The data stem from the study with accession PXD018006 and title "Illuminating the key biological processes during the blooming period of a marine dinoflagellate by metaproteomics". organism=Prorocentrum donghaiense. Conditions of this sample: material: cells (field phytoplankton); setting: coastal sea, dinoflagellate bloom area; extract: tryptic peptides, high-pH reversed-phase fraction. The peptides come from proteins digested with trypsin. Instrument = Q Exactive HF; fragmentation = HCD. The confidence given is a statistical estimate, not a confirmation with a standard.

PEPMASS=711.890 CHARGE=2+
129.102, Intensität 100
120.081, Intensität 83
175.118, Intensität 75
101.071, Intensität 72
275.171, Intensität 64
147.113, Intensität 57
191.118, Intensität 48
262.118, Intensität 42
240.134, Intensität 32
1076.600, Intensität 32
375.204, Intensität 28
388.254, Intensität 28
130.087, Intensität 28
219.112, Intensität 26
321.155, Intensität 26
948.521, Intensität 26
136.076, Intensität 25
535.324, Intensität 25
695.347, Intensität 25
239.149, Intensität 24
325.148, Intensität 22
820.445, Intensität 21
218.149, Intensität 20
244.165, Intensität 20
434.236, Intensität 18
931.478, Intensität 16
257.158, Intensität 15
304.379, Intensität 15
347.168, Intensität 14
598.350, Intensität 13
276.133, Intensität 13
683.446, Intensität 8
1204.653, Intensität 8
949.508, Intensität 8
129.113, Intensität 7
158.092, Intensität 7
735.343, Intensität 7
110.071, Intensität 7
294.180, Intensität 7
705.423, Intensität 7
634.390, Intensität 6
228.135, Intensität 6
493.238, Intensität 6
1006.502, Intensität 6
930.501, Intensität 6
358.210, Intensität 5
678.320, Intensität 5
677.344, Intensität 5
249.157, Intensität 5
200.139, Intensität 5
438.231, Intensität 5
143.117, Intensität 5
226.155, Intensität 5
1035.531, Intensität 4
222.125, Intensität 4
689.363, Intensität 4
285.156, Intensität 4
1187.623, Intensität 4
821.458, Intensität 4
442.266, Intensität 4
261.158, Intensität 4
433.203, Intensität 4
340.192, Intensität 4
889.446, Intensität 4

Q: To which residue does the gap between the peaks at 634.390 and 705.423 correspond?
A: The residue matching the gap of 71.033 is alanine (A), residue mass 71.037.

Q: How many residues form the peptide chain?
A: 13 residues.

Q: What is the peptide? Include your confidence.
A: AFQKQDAVFIGAK - 0.99

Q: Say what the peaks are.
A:
m/z 101.071: Imm-Q
m/z 120.081: Imm-F
m/z 129.102: y1-H2O
m/z 130.087: y1-NH3
m/z 147.113: y1
m/z 191.118: a2
m/z 200.139: y2-H2O
m/z 218.149: y2
m/z 219.112: b2
m/z 257.158: y3-H2O
m/z 261.158: FI internal
m/z 275.171: y3
m/z 276.133: FQ internal
m/z 347.168: b3
m/z 388.254: y4
m/z 433.203: DAVF internal
m/z 535.324: y5
m/z 634.390: y6
m/z 705.423: y7
m/z 820.445: y8
m/z 930.501: y9-H2O
m/z 931.478: y9-NH3
m/z 948.521: y9
m/z 1035.531: b9
m/z 1076.600: y10
m/z 1187.623: b11-H2O
m/z 1204.653: y11

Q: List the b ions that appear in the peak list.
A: b2, b3 and b9.

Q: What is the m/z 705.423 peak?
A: At m/z 705.423: y7, corresponding to the last 7 residues (AVFIGAK), charge 1+.

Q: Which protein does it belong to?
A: Small ribosomal subunit protein uS17 N-terminal domain-containing protein (PCOR1329_LOCUS5911, A0ABN9PTQ0, Prorocentrum cordatum), residues 411 to 423; number of other genes with the same peptide: 2.

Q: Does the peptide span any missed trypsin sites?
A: Missed cleavage count: 1; located after K4.